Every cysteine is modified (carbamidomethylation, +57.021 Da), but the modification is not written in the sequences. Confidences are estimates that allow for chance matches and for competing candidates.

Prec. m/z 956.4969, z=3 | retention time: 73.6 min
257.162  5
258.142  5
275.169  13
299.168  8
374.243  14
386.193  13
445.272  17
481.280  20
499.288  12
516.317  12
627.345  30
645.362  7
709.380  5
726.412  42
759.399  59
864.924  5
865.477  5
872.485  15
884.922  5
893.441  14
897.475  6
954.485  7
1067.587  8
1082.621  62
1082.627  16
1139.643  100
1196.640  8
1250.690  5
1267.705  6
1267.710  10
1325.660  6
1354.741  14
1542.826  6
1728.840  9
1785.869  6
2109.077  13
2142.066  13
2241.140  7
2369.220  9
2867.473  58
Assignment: AVQSLQVGNGLEESTSQGPLINEAAVQK, very strong
Modifications: none | Chemical formula: C121H203N35O45 | Theoretical neutral mass: 2866.4672 Da | Matched intensity: 90% | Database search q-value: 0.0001 | Neutral mass: 2866.469 Da
Fragment ions:
y2-H2O+: 257.162
y2-NH3+: 258.142
y2+: 275.169
b3+: 299.168
y3+: 374.243
y4+: 445.272
b5-H2O+: 481.280
b5+: 499.288
y5+: 516.317
b6+: 627.345
y6+: 645.362
b7-NH3+: 709.380
b7+: 726.412
y7+: 759.399
y8+: 872.485
b9+: 897.475
b10+: 954.485
b11+: 1067.587
y10+: 1082.621
y11+: 1139.643
b12+: 1196.640
y12-NH3+: 1250.690
y12+: 1267.705
b13+: 1325.660
y13+: 1354.741
y15+: 1542.826
b17+: 1728.840
b18+: 1785.869
b21+: 2109.077
y21+: 2142.066
y22+: 2241.140
y23+: 2369.220
precursor+: 2867.473

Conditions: Sample details: organism: Hordeum vulgare; strain: Golden Promise; material: embryo; extract: phosphopeptide enrichment (HAMMOC, titania). Enzyme used for proteolysis: trypsin. The peptides were measured on TripleTOF 5600.